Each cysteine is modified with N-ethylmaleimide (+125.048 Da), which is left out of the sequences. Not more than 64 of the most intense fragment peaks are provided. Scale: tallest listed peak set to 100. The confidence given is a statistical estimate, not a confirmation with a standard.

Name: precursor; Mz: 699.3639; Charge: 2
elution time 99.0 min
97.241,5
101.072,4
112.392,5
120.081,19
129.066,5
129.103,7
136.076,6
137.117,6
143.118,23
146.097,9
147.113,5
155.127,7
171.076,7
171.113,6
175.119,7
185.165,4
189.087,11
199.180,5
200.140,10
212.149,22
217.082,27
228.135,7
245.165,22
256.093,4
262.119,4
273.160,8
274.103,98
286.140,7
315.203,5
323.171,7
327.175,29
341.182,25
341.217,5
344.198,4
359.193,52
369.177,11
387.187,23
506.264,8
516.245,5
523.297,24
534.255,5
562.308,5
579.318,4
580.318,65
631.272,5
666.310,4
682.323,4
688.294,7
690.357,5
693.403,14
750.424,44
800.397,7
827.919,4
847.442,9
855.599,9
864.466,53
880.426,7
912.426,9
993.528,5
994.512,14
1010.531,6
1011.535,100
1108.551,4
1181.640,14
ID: TDGIFNGLGPVDGK(+8.01)
Probability: 99%
Mods: a heavy SILAC label on K14
Formula: C55[13C]6H96N14[15N]2O21
Calculated monoisotopic mass: 1396.7078 Da
Precursor error: +3.9 ppm
Matched intensity: 78%
Bond coverage: 11 of 13
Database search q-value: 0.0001
Order not shown by the fragments: T1-D2, P10-V11
Identified fragments: 120.08 imm F | 137.12 y1-H2O | 143.12 int(GI-CO) | 155.13 y1 | 171.11 int(GI) | 189.09 a2 | 212.15 y2 | 217.08 b2 | 228.14 int(GLG) | 256.09 b3-H2O | 262.12 int(FN) | 274.10 b3 | 286.14 int(DGI) | 327.18 y3 | 359.19 a4 | 369.18 b4-H2O | 387.19 b4 | 506.26 a5 | 516.25 b5-H2O | 523.30 y5 | 534.26 b5 | 562.31 y6-H2O | 580.32 y6 | 631.27 b6-NH3 | 688.29 b7-NH3 | 690.36 p-H2O(2+) | 693.40 y7 | 750.42 y8 | 800.40 b8-H2O | 847.44 y9-NH3 | 864.47 y9 | 993.53 y10-H2O | 994.51 y10-NH3 | 1011.54 y10 | 1181.64 y12

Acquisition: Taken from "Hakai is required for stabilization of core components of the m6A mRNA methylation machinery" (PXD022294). This sample is of Drosophila melanogaster origin. Experimental condition: strain: S2R+; material: cells; silac mix: Hakai knockdown (heavy) vs lacZ control knockdown (light), forward. The proteins had been digested by trypsin. How were the spectra acquired? On Q Exactive Plus, using HCD.